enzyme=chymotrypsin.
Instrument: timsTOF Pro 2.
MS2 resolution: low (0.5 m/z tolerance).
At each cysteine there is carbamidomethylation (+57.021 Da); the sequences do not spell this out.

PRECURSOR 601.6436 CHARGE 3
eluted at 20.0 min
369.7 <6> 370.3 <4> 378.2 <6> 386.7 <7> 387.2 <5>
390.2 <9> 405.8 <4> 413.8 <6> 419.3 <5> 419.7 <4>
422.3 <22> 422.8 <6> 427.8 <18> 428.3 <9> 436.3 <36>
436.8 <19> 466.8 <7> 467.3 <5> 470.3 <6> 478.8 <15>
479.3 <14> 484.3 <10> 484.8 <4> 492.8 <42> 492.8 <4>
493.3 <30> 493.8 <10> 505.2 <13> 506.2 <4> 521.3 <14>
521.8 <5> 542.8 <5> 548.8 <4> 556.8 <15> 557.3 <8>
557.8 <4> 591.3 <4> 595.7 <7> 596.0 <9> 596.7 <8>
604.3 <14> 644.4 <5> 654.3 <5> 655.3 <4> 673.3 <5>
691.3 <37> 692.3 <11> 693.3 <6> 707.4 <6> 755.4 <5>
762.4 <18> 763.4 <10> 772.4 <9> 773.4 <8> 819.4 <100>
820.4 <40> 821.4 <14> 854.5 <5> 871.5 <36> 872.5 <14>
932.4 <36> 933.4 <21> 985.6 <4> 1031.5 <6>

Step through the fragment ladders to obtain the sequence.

For precursor m/z 601.6436 and charge 3+: neutral mass 1801.909 Da.

y ladder, starting at 19.018 for water plus a proton, read from the C-terminus:
y(n) 390.2: +371.2 = an open gap
y(n) 505.2: +115.0 = D
y(n) 604.3: +99.1 = V
y(n) 691.3: +87.0 = S
y(n) 762.4: +71.1 = A
y(n) 819.4: +57.0 = G
y(n) 932.4: +113.0 = L/I
y(n) 1031.5: +99.1 = V
Last y -> MH+ (whole peptide): 771.4 = an open gap

The b ions, taken from the N-terminus, build up from a proton (1.007):
b(n) 370.3: +369.3 = an open gap
b(n) 484.3: +114.0 = N
b(n) 644.4: +160.1 = C(+57.02)
b(n) 772.4: +128.0 = K/Q
b(n) 871.5: +99.1 = V

What the steps support is <369.3>NC(K/Q)VLGASVD<371.2>; they leave the rest open. L stands for leucine or isoleucine, which have the same mass.

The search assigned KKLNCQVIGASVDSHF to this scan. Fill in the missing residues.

Gap 369.3 -> KKL (369.274)
Gap 371.2 -> SHF (371.159)
Its calculated mass is 1801.915 Da, and the precursor gives 1801.909.

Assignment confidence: secure
Identified fragments: 370.3 [b3] | 386.7 [b6^2+] | 390.2 [y3] | 436.3 [b7^2+] | 466.8 [y9^2+] | 484.3 [b4] | 492.8 [b8^2+] | 505.2 [y4] | 506.2 [y4 M+1] | 521.3 [b9^2+] | 556.8 [b10^2+] | 596.0 [prec-H2O^3+] | 604.3 [y5] | 644.4 [b5] | 673.3 [y6-H2O] | 691.3 [y6] | 692.3 [y6 M+1] | 707.4 [b13^2+] | 755.4 [b6-NH3] | 762.4 [y7] | 763.4 [y7 M+1] | 772.4 [b6] | 819.4 [y8] | 820.4 [y8 M+1] | 854.5 [b7-NH3] | 871.5 [b7] | 872.5 [b7 M+1] | 932.4 [y9] | 933.4 [y9 M+1] | 1031.5 [y10]